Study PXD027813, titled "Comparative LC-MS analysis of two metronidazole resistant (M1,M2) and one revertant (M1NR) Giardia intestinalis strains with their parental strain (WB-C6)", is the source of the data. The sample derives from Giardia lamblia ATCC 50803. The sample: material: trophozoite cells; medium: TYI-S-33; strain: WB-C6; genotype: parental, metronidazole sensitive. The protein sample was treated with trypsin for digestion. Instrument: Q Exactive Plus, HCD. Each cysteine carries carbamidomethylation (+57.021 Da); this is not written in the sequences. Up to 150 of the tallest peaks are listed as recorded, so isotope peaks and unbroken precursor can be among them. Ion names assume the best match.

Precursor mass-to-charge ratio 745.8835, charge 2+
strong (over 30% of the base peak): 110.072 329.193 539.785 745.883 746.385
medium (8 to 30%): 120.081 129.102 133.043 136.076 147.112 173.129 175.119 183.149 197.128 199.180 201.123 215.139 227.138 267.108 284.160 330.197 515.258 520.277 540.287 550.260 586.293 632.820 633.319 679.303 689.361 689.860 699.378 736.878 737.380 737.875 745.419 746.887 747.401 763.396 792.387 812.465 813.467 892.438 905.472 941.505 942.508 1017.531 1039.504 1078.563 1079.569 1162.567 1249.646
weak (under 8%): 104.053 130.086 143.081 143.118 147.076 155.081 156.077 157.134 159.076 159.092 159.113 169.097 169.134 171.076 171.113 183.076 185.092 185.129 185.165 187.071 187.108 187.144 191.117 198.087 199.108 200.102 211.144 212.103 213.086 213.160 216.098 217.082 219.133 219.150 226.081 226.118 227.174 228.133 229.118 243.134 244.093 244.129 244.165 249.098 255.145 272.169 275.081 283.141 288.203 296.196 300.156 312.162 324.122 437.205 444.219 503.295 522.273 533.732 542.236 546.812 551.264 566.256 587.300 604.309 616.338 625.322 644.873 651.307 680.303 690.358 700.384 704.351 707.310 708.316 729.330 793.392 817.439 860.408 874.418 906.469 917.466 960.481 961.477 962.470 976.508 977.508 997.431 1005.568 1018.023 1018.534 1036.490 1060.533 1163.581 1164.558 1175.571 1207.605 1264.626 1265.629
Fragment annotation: 175.119 is y1, 272.169 is y2, 329.193 is y3, 444.219 is y4, 515.258 is y5, 586.293 is y6, 699.378 is y7, 812.465 is y8, 941.505 is y9, 1078.563 is y10, 539.785 is y10^2+, 1207.605 is y11, 604.309 is y11^2+, 1264.626 is y12, 632.820 is y12^2+, 689.361 is y13^2+, 227.138 is b2, 284.160 is b3, 550.260 is b5, 679.303 is b6, 792.387 is b7, 905.472 is b8, 976.508 is b9, 1162.567 is b11, 255.145 is y2-17, 651.307 is a6, 736.878 is precursor-18^2+, 745.883 is precursor^2+, 143.081 is internal AA, 143.118 is internal LG-28, 155.081 is internal GP, 157.134 is internal LA-28, 159.076 is internal GE-28, 171.113 is internal LG, 185.129 is internal LA, 187.071 is internal GE, 199.180 is internal LL-28, 215.139 is internal EL-28, 227.174 is internal LL, 243.134 is internal EL, 244.093 is internal ADG, 249.098 is internal EH-18, 267.108 is internal EH, 300.156 is internal LGE, 110.072 is H immonium, 330.197 is y3 iso1, 540.287 is y10^2+ iso1, 551.264 is b5 iso1, 587.300 is y6 iso1, 633.319 is y12^2+ iso1, 680.303 is b6 iso1, 689.860 is y13^2+ iso1, 690.358 is y13^2+ iso2, 700.384 is y7 iso1, 737.380 is precursor-18^2+ iso1, 737.875 is precursor-18^2+ iso2, 746.385 is precursor^2+ iso1, 746.887 is precursor^2+ iso2, 793.392 is b7 iso1, 813.467 is y8 iso1, 906.469 is b8 iso1, 942.508 is y9 iso1, 977.508 is b9 iso1, 1079.569 is y10 iso1, 1163.581 is b11 iso1, 1265.629 is y12 iso1
Best hit: (+42.01)-ALGEHELLAADGPR - very strong, 99%
Modifications: acetylation on the N-terminus
Mass error: -0.0 ppm
Cleavages seen: 13 of 13
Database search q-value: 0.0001
Protein match: Uncharacterized protein (GL50803_0016827, A8BFW5)
Observed mass: 1489.752 Da
Order not shown by the fragments: none